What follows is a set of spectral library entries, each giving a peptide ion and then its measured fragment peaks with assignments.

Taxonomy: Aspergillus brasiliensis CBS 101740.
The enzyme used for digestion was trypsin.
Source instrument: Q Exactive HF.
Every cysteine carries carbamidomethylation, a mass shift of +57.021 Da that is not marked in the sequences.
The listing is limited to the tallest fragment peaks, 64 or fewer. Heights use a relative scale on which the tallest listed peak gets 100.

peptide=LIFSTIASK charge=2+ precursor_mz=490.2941
1. 794.383: 4
2. 753.408: 26 y7
3. 735.402: 5 y7-H2O
4. 606.343: 10 y6
5. 519.311: 5 y5
6. 514.369: 7
7. 506.247: 4
8. 419.994: 6
9. 418.266: 4 y4
10. 401.285: 5
11. 393.248: 6
12. 344.195: 12
13. 336.154: 5 FST internal
14. 318.144: 7 FST-H2O internal
15. 305.179: 11 y3
16. 294.168: 4
17. 268.420: 3
18. 253.628: 5
19. 246.181: 20
20. 245.128: 38
21. 235.109: 4
22. 234.145: 4 y2
23. 228.172: 4
24. 227.175: 14 b2
25. 217.134: 10
26. 212.044: 4
27. 210.026: 4
28. 199.180: 66 a2
29. 185.128: 11 IA internal
30. 178.053: 5
31. 175.118: 9
32. 157.134: 21 IA-CO internal
33. 147.112: 12 y1
34. 136.075: 9
35. 130.065: 4
36. 129.102: 14 y1-H2O
37. 120.080: 18 Imm-F
38. 118.981: 3
39. 103.902: 4
40. 96.111: 5
41. 90.969: 3
42. 86.097: 100 Imm-L/I
43. 85.822: 3
44. 84.081: 7 Imm-K-NH3
45. 82.692: 3
46. 82.687: 5
47. 74.719: 4
48. 74.060: 3 Imm-T
49. 72.082: 16
50. 70.066: 12
ID confidence: 99%

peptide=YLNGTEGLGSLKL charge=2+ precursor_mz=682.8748
1. 1289.875: 4
2. 1201.669: 5 y12
3. 1088.590: 34 y11
4. 1070.584: 8 y11-H2O
5. 974.548: 14 y10
6. 917.516: 5 y9
7. 816.477: 7 y8
8. 781.445: 4
9. 752.339: 4
10. 735.414: 7
11. 687.437: 11 y7
12. 664.372: 4
13. 517.333: 12 y5
14. 476.248: 4
15. 456.318: 3
16. 353.216: 3
17. 302.575: 9
18. 278.559: 5
19. 277.154: 17 b2
20. 261.972: 4
21. 260.196: 12 y2
22. 255.108: 6
23. 249.159: 81 a2
24. 242.188: 5
25. 228.133: 5 LN internal
26. 227.103: 9
27. 199.107: 4
28. 197.419: 3
29. 185.164: 7
30. 175.119: 8
31. 172.071: 3 NG internal
32. 169.239: 3
33. 147.112: 3
34. 136.075: 100 Imm-Y
35. 129.102: 45
36. 128.919: 4
37. 121.631: 6
38. 120.081: 13
39. 110.072: 10
40. 107.747: 5
41. 107.740: 3
ID confidence: 99%

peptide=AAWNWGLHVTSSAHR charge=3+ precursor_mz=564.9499
1. 1646.306: 3
2. 1064.554: 14 y10
3. 1007.534: 4 y9
4. 894.450: 26 y8
5. 775.881: 16 y13²⁺
6. 767.371: 8 y13-NH3²⁺
7. 757.393: 36 y7
8. 707.358: 4
9. 682.841: 29 y12²⁺
10. 674.330: 15 y12-NH3²⁺
11. 665.832: 3
12. 658.324: 59 y6
13. 641.300: 3 y6-NH3
14. 625.820: 27 y11²⁺
15. 616.814: 4 y11-H2O²⁺
16. 593.316: 4
17. 558.268: 4
18. 557.279: 16 y5
19. 532.783: 17 y10²⁺
20. 515.260: 3
21. 506.237: 3
22. 504.270: 4 y9²⁺
23. 502.586: 5
24. 496.908: 5
25. 494.253: 4 WGLH internal
26. 470.247: 5 y4
27. 447.730: 23 y8²⁺
28. 378.071: 3
29. 358.150: 10 NWG internal
30. 308.170: 9 GLH internal
31. 301.129: 17 WN internal
32. 284.102: 15
33. 273.134: 8 WN-CO internal
34. 258.124: 7 AW internal
35. 237.134: 8 HV internal
36. 230.129: 7 AW-CO internal
37. 214.098: 4
38. 209.139: 4 HV-CO internal
39. 187.086: 16
40. 184.253: 3
41. 175.119: 28 y1
42. 170.060: 8
43. 159.091: 100 Imm-W
44. 147.112: 3
45. 143.081: 15 b2
46. 138.393: 3
47. 136.075: 4
48. 132.080: 11
49. 130.065: 14
50. 129.102: 4
51. 120.081: 4
ID confidence: 99%